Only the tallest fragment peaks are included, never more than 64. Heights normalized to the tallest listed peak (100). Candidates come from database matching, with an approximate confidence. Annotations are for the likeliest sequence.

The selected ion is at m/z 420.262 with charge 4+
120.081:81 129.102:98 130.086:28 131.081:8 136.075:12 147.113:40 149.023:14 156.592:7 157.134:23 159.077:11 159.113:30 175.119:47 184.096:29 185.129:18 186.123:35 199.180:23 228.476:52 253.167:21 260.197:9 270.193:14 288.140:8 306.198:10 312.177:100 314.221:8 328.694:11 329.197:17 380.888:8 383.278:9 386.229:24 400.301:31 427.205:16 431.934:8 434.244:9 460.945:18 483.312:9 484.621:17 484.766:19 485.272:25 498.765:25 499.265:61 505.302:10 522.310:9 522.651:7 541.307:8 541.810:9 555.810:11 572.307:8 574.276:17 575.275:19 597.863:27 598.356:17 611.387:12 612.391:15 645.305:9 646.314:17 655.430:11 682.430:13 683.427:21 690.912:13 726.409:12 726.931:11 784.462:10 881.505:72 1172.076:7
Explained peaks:
147.11: y1
260.20: y2
159.11: y3(2+)
784.46: y7
881.51: y8
505.30: y9(2+)
597.86: y11(2+)
431.93: y12(3+)
690.91: y13(2+)
460.95: y13(3+)
484.62: y14(3+)
129.10: y1-H2O
130.09: y1-NH3
199.18: a2
314.22: internal GKK
Top candidate: ILASVGKKPPQEIGIK
Posterior probability: 0.99
Elemental formula: C77H136N20O21; Matched intensity: 29%; Bond coverage: 10 of 15; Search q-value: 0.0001; From protein: Integrator complex subunit 6-like (INTS6L, Q5JSJ4); Residues: 437-452; Taxon: Homo sapiens; Neutral mass: 1677.019 Da; Order not fixed by the main ion series: G6-K7, P10-I13

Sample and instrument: Species of origin: Homo sapiens. Nuclear extracts (5 mg) immunoprecipitated with mNeonGreen-Trap magnetic agarose beads, on-bead trypsin/LysC digestion, C18 StageTip desalting; label-free nanoLC-MS/MS on Orbitrap Exploris 480. The digestion used trypsin. The fragmentation method was HCD, and the measurements were made on Orbitrap Exploris 480.